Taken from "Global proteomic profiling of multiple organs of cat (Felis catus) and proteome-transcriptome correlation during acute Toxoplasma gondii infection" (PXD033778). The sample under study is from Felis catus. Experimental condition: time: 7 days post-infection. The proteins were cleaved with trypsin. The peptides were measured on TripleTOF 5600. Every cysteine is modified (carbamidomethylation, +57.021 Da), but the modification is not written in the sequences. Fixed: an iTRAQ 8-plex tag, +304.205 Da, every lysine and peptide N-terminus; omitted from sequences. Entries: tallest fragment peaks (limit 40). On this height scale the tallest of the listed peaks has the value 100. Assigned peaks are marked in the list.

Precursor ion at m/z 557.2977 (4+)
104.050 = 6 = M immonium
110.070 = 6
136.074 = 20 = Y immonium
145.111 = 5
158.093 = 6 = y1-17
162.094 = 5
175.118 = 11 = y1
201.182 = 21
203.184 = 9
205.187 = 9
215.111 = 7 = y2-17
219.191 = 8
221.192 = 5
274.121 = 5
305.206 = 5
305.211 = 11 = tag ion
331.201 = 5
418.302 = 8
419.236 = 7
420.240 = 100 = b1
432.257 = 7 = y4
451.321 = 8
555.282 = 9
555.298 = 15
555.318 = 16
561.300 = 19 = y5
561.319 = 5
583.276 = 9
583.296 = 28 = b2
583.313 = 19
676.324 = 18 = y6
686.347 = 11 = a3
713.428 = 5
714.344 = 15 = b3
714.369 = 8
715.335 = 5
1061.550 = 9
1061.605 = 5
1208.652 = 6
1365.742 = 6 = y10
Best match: DYMFSGLKDETVGR
Certainty: 99%
Other possibilities: none found
PTMs: only the fixed ones | Chemical formula: C84[13C]14H156N24[15N]2O30S | Share of listed intensity explained: 55% | Cleavages seen: 8 of 13 | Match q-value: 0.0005 | Protein: Protein XRP2 (RP2, A0ABI7VZ40) | Location: 39-52 | Stretches of unproven order: S5-K8, T11-G13